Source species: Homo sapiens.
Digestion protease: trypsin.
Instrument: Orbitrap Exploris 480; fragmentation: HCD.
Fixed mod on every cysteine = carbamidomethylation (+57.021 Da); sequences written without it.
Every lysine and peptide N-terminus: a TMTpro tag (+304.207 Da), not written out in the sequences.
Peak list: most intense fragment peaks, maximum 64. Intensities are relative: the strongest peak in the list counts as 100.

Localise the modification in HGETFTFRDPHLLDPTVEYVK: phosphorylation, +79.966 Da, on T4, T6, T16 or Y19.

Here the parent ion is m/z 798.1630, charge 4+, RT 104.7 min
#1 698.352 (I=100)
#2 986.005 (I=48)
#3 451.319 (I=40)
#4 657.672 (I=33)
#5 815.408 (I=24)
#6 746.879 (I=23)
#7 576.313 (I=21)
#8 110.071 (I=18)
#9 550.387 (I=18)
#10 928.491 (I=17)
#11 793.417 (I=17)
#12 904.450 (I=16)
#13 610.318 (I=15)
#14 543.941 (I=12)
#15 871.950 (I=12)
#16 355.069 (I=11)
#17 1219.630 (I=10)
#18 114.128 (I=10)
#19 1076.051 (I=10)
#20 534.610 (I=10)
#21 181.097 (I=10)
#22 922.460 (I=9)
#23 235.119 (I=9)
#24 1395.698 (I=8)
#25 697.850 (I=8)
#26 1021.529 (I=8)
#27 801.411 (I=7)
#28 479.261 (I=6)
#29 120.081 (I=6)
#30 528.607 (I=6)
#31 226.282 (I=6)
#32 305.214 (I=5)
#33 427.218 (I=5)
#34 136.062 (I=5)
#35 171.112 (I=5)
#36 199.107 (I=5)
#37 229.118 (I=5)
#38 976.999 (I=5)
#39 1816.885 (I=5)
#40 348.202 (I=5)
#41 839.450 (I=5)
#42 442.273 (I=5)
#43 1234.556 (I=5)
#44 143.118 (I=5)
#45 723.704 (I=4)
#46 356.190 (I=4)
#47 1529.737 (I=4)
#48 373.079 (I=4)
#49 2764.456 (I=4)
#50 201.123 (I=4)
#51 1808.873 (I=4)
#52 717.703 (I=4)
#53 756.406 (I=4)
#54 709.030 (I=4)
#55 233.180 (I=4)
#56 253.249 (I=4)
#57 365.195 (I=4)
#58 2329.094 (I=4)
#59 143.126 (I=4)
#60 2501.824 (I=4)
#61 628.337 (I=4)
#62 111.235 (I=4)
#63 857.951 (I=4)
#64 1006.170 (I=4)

Putting the modification on Y19 matches y3 at 793.417, y4 at 922.460 and y5 at 1021.529; putting it on T16 does not. Supporting ion data: b14+++ at 657.672, b9++ at 698.352 and b14++ at 986.005. Fit: Y19, not T6. The modification must be on Y19, not on T4, to fit b14+++ at 657.672, b9++ at 698.352 and b14++ at 986.005. Modification site Y19, peptide HGETFTFRDPHLLDPTVEY[Phospho]VK.

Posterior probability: 0.99
Peak labels: 110.071 (Imm-H), 120.081 (Imm-F), 171.112 (internal-PT-CO), 181.097 (internal-PT-H2O), 199.107 (internal-PT), 201.123 (internal-TV), 229.118 (internal-LD), 235.119 (internal-PH), 305.214 (intact tag), 348.202 (internal-PHL), 355.069 (internal-EY[Phospho]-H2O), 356.190 (b4-H2O++), 365.195 (b4++), 373.079 (internal-EY[Phospho]), 427.218 (internal-LDPT), 442.273 (b1), 451.319 (y1), 479.261 (internal-HLLD), 543.941 (b11+++), 550.387 (y2), 576.313 (internal-PHLLD), 610.318 (y7++), 628.337 (b3), 657.672 (b14+++), 698.352 (b9++), 723.704 (b16+++), 746.879 (b10++), 793.417 (y3), 815.408 (b11++), 871.950 (b12++), 904.450 (y4-H2O), 922.460 (y4), 928.491 (b13++), 976.999 (b14-H2O++), 986.005 (b14++), 1021.529 (y5), 1076.051 (b16-H2O++), 1219.630 (y7), 1395.698 (b9)